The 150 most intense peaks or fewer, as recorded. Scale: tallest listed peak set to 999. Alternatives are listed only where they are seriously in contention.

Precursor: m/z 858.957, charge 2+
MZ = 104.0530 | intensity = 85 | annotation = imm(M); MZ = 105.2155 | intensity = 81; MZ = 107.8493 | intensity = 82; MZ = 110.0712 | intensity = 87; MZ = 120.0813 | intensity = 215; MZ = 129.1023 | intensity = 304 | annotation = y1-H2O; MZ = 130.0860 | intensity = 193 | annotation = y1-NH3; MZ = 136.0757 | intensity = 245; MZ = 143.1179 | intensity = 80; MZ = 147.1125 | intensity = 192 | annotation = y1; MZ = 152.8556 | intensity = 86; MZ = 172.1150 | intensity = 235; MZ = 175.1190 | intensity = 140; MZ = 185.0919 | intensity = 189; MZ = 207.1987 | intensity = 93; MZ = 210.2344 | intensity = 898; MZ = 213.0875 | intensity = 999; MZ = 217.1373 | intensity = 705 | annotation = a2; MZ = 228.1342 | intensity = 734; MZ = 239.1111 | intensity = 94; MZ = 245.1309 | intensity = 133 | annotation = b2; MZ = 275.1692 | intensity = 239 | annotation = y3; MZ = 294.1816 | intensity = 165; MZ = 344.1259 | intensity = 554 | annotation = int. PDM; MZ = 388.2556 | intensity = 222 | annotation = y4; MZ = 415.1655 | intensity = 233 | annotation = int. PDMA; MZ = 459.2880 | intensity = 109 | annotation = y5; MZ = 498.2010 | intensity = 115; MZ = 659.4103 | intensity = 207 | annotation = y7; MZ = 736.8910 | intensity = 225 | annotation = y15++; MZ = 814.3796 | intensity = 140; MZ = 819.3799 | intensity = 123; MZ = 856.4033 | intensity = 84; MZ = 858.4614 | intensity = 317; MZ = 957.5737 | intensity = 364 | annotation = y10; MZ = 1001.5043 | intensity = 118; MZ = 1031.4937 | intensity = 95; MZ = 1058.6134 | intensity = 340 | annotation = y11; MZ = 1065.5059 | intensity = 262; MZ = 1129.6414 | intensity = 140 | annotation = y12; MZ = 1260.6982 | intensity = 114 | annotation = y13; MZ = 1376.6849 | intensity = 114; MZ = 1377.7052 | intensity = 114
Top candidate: MIPDMATGQISIALGAK
Reliability: near certain
PTMs: none | Matched intensity: 42% | Backbone bonds with an ion: 10 of 16 | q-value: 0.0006 | Source protein: 3-oxoacyl-[acyl-carrier-protein] synthase 2 (fabF, O34340) | Position in protein: 138-154 | Species: Bacillus subtilis | Observed mass: 1715.899 Da | Peptide ends: one end was not made by the enzyme | Residues whose order the peaks leave open: M1-I2, P3-D4, G8-I10, S11-I12, G15-A16

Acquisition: Species sampled: Bacillus subtilis subsp. subtilis str. 168. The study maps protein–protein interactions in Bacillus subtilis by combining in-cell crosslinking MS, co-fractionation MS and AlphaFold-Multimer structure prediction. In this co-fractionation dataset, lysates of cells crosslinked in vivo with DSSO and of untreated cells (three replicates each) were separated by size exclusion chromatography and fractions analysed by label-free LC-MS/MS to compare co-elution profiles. Conditions of this sample: strain: 168. The digestion used trypsin. Instrument for these spectra: Q Exactive.